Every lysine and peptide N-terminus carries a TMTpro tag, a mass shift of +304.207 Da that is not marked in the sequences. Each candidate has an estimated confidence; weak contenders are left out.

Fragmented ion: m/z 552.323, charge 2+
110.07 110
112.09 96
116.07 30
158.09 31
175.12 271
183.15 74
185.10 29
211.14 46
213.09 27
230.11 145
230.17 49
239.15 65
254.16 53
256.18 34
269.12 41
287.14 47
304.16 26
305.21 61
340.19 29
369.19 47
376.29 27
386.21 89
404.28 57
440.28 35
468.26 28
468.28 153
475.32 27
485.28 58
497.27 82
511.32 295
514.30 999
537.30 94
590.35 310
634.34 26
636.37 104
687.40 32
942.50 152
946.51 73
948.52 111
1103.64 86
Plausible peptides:
1. VADPIER	high, 99%
Modified residues: only the fixed ones
Monoisotopic mass: 1102.6307 Da
Explained intensity: 56%
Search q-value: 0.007
Taxon: Homo sapiens
Measured neutral mass: 1102.631 Da
Order taken from the database: none
Assignments: 112.09 = imm. R-NH3; 158.09 = y1-NH3; 175.12 = y1; 183.15 = int(PI-CO); 211.14 = int(PI); 213.09 = int(DP); 287.14 = y2-NH3; 304.16 = y2; 305.21 = intact tag; 340.19 = int(PIE); 376.29 = a1; 404.28 = b1; 475.32 = b2; 497.27 = y4-NH3; 514.30 = y4; 590.35 = b3; 687.40 = b4; 1103.64 = precursor

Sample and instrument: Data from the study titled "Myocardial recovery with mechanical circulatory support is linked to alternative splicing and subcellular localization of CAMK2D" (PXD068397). Sample source (organism): Homo sapiens. The proteins underwent trypsin digestion. Spectra from Q Exactive HF-X. Charge deconvolution was applied to those fragments whose charge was readable.